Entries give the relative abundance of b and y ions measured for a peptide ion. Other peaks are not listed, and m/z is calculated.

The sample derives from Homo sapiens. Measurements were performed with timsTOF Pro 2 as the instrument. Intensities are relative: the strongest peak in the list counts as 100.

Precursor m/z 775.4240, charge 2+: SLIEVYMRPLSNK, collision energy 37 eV
[261.156, 45][y2] [314.207, 23][b3] [348.188, 74][y3] [443.250, 79][b4] [542.318, 10][b5] [558.325, 46][y5]
[705.382, 37][b6] [714.426, 45][y6] [845.466, 100][y7] [992.523, 33][b8] [1008.530, 68][y8] [1089.576, 9][b9]
[1107.598, 44][y9] [1202.660, 37][b10] [1236.641, 27][y10] [1289.692, 59][b11] [1349.725, 19][y11]

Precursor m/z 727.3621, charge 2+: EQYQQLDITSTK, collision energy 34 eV
[248.160, 38][y2] [258.108, 52][b2] [335.193, 55][y3] [421.172, 47][b3] [436.240, 53][y4] [549.230, 34][b4]
[549.324, 58][y5] [664.351, 100][y6] [677.289, 30][b5] [777.435, 61][y7] [790.373, 28][b6] [905.400, 28][b7]
[905.494, 76][y8] [1018.484, 17][b8] [1033.552, 44][y9] [1119.532, 24][b9] [1196.616, 46][y10]

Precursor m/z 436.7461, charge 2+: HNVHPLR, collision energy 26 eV
[252.109, 49][b2] [351.178, 79][b3] [385.256, 100][y3] [488.236, 14][b4] [522.315, 99][y4] [621.383, 81][y5]
[698.373, 53][b6] [735.426, 93][y6]

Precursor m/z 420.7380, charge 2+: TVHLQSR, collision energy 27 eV
[262.151, 8][y2] [338.182, 11][b3] [390.210, 28][y3] [451.266, 4][b4] [503.294, 34][y4] [640.353, 100][y5]
[739.421, 6][y6]